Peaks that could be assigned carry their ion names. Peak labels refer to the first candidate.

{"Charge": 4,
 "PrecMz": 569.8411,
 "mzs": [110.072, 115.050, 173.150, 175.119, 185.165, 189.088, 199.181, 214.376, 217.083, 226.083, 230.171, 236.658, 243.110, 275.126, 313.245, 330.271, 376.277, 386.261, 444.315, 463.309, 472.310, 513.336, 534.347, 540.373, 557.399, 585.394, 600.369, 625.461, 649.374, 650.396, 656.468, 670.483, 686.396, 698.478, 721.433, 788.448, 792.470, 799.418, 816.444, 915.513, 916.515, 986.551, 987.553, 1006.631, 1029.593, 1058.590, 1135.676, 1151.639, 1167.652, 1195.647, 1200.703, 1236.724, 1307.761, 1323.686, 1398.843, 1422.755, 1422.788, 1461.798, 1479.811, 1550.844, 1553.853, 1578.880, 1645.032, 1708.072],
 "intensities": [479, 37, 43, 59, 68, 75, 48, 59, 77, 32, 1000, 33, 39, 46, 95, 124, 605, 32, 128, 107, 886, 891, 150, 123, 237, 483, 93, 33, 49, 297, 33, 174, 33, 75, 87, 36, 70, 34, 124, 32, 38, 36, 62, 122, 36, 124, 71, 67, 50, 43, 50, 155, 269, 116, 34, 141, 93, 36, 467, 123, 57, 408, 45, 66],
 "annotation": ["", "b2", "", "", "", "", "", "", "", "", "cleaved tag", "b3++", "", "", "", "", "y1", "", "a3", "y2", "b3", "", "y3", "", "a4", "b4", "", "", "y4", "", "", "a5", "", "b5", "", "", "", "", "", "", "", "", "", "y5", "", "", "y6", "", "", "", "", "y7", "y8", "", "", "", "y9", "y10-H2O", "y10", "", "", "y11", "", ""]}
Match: GGK[TMT6plex]IIVGDATEK[TMT6plex]DASK[TMT6plex] (99%)
Modifications: a TMT 6/10/11-plex tag on K3, a TMT 6/10/11-plex tag on K12 and a TMT 6/10/11-plex tag on K16; Monoisotopic mass: 2275.3356 Da; Matched intensity: 57%; Cleavages seen: 14 of 15; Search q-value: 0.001; Protein's organism: Homo sapiens; Order not fixed by the main ion series: none

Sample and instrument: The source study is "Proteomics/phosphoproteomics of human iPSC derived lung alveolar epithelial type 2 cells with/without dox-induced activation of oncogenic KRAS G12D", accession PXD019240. Origin (species): Homo sapiens. The sample: strain: iPSC line with NKX2-1 GFP and SFTPC tdTomato reporters; material: iPSC-derived alveolar epithelial type 2 cells; genotype: doxycycline-inducible KRAS G12D in AAVS1; extract: whole proteome; tmt mix: doxycycline vs vehicle. Proteins were proteolysed with trypsin. The instrument in this experiment was Q Exactive HF-X. Fragment peaks have been charge-reduced to 1+ wherever their charge could be determined.